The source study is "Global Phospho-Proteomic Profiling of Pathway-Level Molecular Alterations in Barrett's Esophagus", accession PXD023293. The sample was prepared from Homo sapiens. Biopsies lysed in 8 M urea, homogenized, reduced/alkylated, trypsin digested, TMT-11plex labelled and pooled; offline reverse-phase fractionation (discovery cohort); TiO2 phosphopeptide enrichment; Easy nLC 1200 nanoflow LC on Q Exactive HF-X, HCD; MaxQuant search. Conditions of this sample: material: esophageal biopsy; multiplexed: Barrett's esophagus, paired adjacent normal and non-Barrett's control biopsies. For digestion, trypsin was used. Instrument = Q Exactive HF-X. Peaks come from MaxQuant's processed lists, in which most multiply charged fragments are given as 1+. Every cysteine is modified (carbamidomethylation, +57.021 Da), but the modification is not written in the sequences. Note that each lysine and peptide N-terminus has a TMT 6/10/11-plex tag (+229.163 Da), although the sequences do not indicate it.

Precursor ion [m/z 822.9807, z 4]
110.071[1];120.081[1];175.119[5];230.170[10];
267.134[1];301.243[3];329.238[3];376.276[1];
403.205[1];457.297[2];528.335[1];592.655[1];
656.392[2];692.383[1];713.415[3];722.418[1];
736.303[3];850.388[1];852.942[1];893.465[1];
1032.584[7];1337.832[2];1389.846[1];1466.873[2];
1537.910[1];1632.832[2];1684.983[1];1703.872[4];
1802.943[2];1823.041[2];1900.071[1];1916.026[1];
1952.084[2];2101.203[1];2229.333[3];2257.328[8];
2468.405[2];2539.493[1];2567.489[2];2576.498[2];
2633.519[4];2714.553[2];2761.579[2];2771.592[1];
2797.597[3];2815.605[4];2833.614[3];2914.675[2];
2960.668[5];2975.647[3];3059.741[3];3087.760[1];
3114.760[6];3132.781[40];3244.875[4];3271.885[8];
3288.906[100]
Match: VQAQGPGLKEAFTNKPNVFTVVTR
How sure: 0.99
Theoretical neutral mass: 3287.8963 Da | Precursor error: -0.8 ppm | Protein match: Filamin-B (FLNB, O75369) | Residues: 1331-1354 | Taxon: Homo sapiens | Precursor neutral mass: 3287.894 Da
Marked peaks:
| m/z | ion |
|---|---|
| 175.119 | y1 +R |
| 722.418 | y6 |
| 1032.584 | y9 +PNV |
| 1389.846 | y10 +K |
| 1823.041 | y14 |
| 1952.084 | y15 +E |
| 2576.498 | y19 |
| 2633.519 | y20 +G |
| 2761.579 | y21 +Q |
| 2960.668 | y23 +QA |
| 329.238 | b1 +V |
| 457.297 | b2 +Q |
| 528.335 | b3 +A |
| 656.392 | b4 +Q |
| 713.415 | b5 +G |
| 1337.832 | b9 |
| 1466.873 | b10 +E |
| 1537.910 | b11 +A |
| 1684.983 | b12 +F |
| 1900.071 | b14 +TN |
| 2257.328 | b15 +K |
| 2468.405 | b17 +PN |
| 2567.489 | b18 +V |
| 2714.553 | b19 +F |
| 2815.605 | b20 +T |
| 2914.675 | b21 +V |
| 2797.597 | b20-H2O |
| 301.243 | a1 |
| 2229.333 | a15 |
| 2539.493 | a18 |
| 3288.906 | precursor |
| 120.081 | imm F |
| 230.170 | cleaved tag |